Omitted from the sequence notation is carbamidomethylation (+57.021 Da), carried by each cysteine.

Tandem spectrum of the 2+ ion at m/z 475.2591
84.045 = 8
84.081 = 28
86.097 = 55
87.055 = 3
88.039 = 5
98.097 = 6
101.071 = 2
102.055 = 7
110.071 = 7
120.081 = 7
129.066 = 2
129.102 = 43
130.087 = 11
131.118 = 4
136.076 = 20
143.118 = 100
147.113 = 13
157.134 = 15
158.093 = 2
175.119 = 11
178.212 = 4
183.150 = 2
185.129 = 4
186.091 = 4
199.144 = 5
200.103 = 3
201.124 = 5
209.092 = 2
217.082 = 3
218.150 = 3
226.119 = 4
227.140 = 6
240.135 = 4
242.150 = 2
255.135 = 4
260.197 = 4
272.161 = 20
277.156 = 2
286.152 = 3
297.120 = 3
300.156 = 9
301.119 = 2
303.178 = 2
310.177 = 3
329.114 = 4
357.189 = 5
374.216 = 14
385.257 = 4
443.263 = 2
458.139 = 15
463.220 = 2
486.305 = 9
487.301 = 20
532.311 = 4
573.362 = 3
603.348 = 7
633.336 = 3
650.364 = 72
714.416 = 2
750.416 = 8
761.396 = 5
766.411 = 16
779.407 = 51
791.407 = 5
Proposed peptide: (ac)-KENFKNK (0.95)
Matched intensity: 54%
Bonds covered: 3 of 6
Observed mass: 948.504 Da
Fragment assignments: 147.113 y1 | 650.364 y5 | 779.407 y6 | 300.156 b2 | 129.102 y1-H2O | 130.087 y1-NH3 | 633.336 y5-NH3 | 761.396 y6-H2O | 143.118 a1 | 272.161 a2 | 84.045 Imm-E-H2O | 84.081 Imm-K-NH3 | 87.055 Imm-N | 102.055 Imm-E | 120.081 Imm-F

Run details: In terms of species, the sample is from Borreliella burgdorferi. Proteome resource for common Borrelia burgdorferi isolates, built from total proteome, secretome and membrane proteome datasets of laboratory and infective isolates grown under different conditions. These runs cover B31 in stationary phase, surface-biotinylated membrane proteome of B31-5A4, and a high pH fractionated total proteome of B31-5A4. Experimental condition: run type: fraction series; strain: B31-5A4; extract: total proteome, high pH reversed-phase fractionation; fraction: fraction 10.